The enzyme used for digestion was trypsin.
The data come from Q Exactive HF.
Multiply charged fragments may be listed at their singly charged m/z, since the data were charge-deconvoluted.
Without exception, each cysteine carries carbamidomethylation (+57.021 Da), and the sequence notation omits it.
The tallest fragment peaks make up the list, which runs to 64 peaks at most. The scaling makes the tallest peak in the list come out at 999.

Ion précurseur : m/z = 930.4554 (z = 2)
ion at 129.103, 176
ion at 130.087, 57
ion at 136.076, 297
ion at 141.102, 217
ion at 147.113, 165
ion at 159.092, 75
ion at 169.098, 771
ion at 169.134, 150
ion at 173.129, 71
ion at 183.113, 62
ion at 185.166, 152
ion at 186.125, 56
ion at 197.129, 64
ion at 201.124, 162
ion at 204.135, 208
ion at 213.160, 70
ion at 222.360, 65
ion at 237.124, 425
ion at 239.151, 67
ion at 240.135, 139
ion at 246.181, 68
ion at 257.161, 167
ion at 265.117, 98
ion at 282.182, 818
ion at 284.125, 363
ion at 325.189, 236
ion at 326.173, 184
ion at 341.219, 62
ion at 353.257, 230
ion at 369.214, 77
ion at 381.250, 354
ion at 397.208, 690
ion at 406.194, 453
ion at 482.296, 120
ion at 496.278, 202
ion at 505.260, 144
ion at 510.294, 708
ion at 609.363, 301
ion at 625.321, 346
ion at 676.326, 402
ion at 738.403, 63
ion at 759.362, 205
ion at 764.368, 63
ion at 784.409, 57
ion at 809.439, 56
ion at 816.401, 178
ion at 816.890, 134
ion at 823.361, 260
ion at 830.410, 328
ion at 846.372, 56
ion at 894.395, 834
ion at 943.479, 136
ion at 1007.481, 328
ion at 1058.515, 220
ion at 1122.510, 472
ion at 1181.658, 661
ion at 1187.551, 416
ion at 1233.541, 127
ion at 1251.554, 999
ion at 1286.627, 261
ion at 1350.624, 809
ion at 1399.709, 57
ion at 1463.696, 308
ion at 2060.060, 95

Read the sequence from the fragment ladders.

Precursor at m/z 930.4554 and 2+, hence neutral mass 1858.896 Da.

The y series is read from the C-terminus and starts from water plus a proton (19.018):
y1 147.113: +128.095 = K
y2 204.135: +57.022 = G
y4 406.194: +202.059 = a gap that fits A + M, or D + S (order open)
y5 505.260: +99.066 = V
y7 676.326: +171.066 = a gap that fits G + N (order open)
y8 823.361: +147.035 = M(+15.99)
y9 894.395: +71.034 = A
y10 1007.481: +113.086 = L/I
y11 1122.510: +115.029 = D
y12 1251.554: +129.044 = E
y13 1350.624: +99.070 = V
y14 1463.696: +113.072 = L/I
Taking the last y ion from MH+ leaves 396.21 = a stretch that the mass alone does not identify

b series read N-terminus first; origin at a proton (1.007):
b? 326.173: +325.166 = a stretch that the mass alone does not identify
b? 397.208: +71.035 = A
b? 510.294: +113.086 = L/I
b? 609.363: +99.069 = V
b? 738.403: +129.040 = E

Partial sequence: [gap 325.166]ALVEDLAM(+15.99)[gap 171.066]V[gap 202.059]GK. Any L could be I.

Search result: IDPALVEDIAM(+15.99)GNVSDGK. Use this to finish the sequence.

325.166: IDP, 325.164 by calculation
171.066: GN, 171.064 by calculation
202.059: SD, 202.059 by calculation
Total: 1858.898 Da calculated, 1858.896 Da from the precursor.

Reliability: 99%
Peak annotations: 147.113 -> y1, 204.135 -> y2, 406.194 -> y4, 505.260 -> y5, 676.326 -> y7, 823.361 -> y8, 894.395 -> y9, 1007.481 -> y10, 1122.510 -> y11, 1251.554 -> y12, 1350.624 -> y13, 1463.696 -> y14, 816.401 -> y16²⁺, 326.173 -> b3, 397.208 -> b4, 510.294 -> b5, 609.363 -> b6, 738.403 -> b7, 129.103 -> y1-H2O, 130.087 -> y1-NH3, 186.125 -> y2-H2O, 943.479 -> y10-CH4SO, 1058.515 -> y11-CH4SO, 1187.551 -> y12-CH4SO, 1233.541 -> y12-H2O, 1286.627 -> y13-CH4SO, 1399.709 -> y14-CH4SO, 759.362 -> y15-NH3²⁺, 201.124 -> a2, 369.214 -> a4, 482.296 -> a5, 141.102 -> int(PA-CO), 169.098 -> int(PA), 185.166 -> int(LV-CO), 213.160 -> int(LV), 282.182 -> int(PAL), 284.125 -> int(DPA), 381.250 -> int(PALV), 625.321 -> int(PALVED)